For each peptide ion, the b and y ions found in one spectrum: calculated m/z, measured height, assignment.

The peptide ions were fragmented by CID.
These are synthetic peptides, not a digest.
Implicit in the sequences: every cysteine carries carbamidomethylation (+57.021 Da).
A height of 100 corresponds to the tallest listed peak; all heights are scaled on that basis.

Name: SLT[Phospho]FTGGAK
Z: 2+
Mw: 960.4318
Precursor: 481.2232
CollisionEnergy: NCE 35
mz_array: [147.113,201.123,275.171,332.193,381.165,382.137,433.241,437.707,529.206,580.309,630.253,687.275,744.296,761.323,815.333]
intensity_array: [2,36,2,43,2,15,94,8,3,30,3,1,1,100,2]
label: ["y1","b2","y3","y4","y7²⁺","b3","y5","y8²⁺","b4","y6","b5","b6","b7","y7","b8"]

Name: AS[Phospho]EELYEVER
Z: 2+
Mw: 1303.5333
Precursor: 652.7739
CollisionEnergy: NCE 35
mz_array: [239.043,304.162,368.085,403.230,404.714,469.235,497.128,532.273,533.756,610.212,617.255,695.336,773.275,808.420,902.318,937.463,1001.386,1066.505,1130.429]
intensity_array: [2,22,1,41,5,4,12,73,16,22,2,100,11,36,9,12,8,6,5]
label: ["b2","y2","b3","y3","y6²⁺","y7²⁺","b4","y4","y8²⁺","b5","y9²⁺","y5","b6","y6","b7","y7","b8","y8","b9"]

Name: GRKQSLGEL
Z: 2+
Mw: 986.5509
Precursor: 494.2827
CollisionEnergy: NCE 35
mz_array: [214.130,261.145,279.161,318.166,335.703,342.225,364.214,387.721,428.735,431.250,465.772,470.283,518.282,557.315,646.341,670.399,727.421,774.436,856.464]
intensity_array: [7,5,2,11,21,20,13,11,100,43,30,44,11,23,10,80,41,8,16]
label: ["b2","y2","b5²⁺","y3","b6²⁺","b3","b7²⁺","y7²⁺","b8²⁺","y4","y8²⁺","b4","y5","b5","y6","b6","b7","y7","b8"]

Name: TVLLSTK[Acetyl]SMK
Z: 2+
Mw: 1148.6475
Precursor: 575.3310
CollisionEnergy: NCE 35
mz_array: [201.123,278.153,314.207,365.185,427.292,475.273,514.324,524.807,535.291,615.371,636.339,723.371,785.477,836.455,872.509,949.539,1003.549]
intensity_array: [24,2,33,14,24,50,7,2,7,2,17,79,7,50,3,100,4]
label: ["b2","y2","b3","y3","b4","y8²⁺","b5","y9²⁺","y4","b6","y5","y6","b7","y7","b8","y8","b9"]

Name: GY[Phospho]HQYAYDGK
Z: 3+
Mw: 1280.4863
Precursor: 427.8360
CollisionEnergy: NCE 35
mz_array: [147.113,204.134,219.562,241.616,277.134,283.592,301.058,319.161,358.666,365.123,400.642,422.695,438.117,482.225,491.225,539.687,553.262,566.176,568.198,612.740,716.325,729.239,800.276]
intensity_array: [5,50,1,8,12,7,7,18,4,32,38,13,10,100,5,63,52,7,2,3,6,7,11]
label: ["y1","y2","b3²⁺","y4²⁺","y5²⁺","b4²⁺","b2","y3","y6²⁺","b5²⁺","b6²⁺","y7²⁺","b3","y4","y8²⁺","b8²⁺","y5","b4","b9²⁺","y9²⁺","y6","b5","b6"]

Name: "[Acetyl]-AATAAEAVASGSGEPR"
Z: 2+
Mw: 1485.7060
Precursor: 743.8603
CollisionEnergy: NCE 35
mz_array: [272.172,286.140,357.177,380.683,401.214,428.214,430.217,458.236,530.257,545.268,557.257,565.775,601.294,602.289,628.294,651.818,687.336,689.321,727.362,760.358,798.399,859.427,885.431,930.464,942.453,1029.485,1059.506,1086.506,1130.544,1201.581,1215.549,1312.602]
intensity_array: [98,2,9,16,32,5,1,38,1,39,14,2,5,85,35,1,13,77,87,45,100,18,63,10,10,40,7,14,5,1,83,4]
label: ["y2","b3","b4","y8²⁺","y3","b5","y9²⁺","y4","y11²⁺","y5","b6","y12²⁺","y13²⁺","y6","b7","y14²⁺","y15²⁺","y7","b8","y8","b9","y9","b10","y10","b11","b12","y11","b13","y12","y13","b14","b15"]

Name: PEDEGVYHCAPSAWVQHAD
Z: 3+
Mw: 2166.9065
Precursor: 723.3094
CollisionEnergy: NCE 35
mz_array: [227.103,235.603,342.141,378.177,413.696,457.212,464.196,470.199,471.172,505.738,528.194,541.257,544.211,569.268,579.730,621.272,627.262,628.256,671.772,689.802,707.291,755.347,771.333,790.325,800.330,820.867,826.384,849.378,913.416,927.384,971.413,982.423,1010.469,1017.942,1035.934,1081.506,1087.415,1158.452,1241.537,1413.574]
intensity_array: [9,1,32,2,2,3,16,8,12,32,5,6,34,15,50,8,14,17,27,26,25,26,25,11,28,10,13,45,42,15,100,9,95,3,15,16,4,26,9,2]
label: ["b2","y4²⁺","y3","y6²⁺","y7²⁺","y8²⁺","b8²⁺","y4","b4","y9²⁺","b5","y10²⁺","b9²⁺","y5","b10²⁺","y11²⁺","b6","b11²⁺","b12²⁺","y12²⁺","b13²⁺","y6","y13²⁺","b7","b14²⁺","y14²⁺","y7","y15²⁺","y8","b8","y17²⁺","b17²⁺","y9","b18²⁺","y18²⁺","y10","b9","b10","y11","b13"]

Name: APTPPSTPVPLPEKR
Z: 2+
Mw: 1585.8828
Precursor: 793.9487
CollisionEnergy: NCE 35
mz_array: [303.214,529.309,610.854,652.330,659.380,709.904,739.446,749.383,758.430,848.451,935.567,1036.615,1058.588,1220.700,1284.683,1317.753,1412.778,1418.800]
intensity_array: [6,5,3,5,100,11,11,3,4,4,19,3,2,6,6,4,2,3]
label: ["y2","y4","y11²⁺","b7","y12²⁺","y13²⁺","y6","b8","y14²⁺","b9","y8","y9","b11","y11","b13","y12","b14","y13"]

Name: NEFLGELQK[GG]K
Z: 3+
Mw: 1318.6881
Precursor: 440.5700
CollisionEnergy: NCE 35
mz_array: [147.113,244.093,259.158,315.700,380.222,389.251,391.161,408.732,465.274,504.245,517.309,538.809,561.267,587.299,603.330,630.393,690.309,816.457]
intensity_array: [4,38,3,7,3,5,14,31,43,16,23,100,3,8,56,5,6,5]
label: ["y1","b2","y3²⁺","y4²⁺","y5²⁺","y2","b3","y6²⁺","y7²⁺","b4","y3","y8²⁺","b5","b9²⁺","y9²⁺","y4","b6","y6"]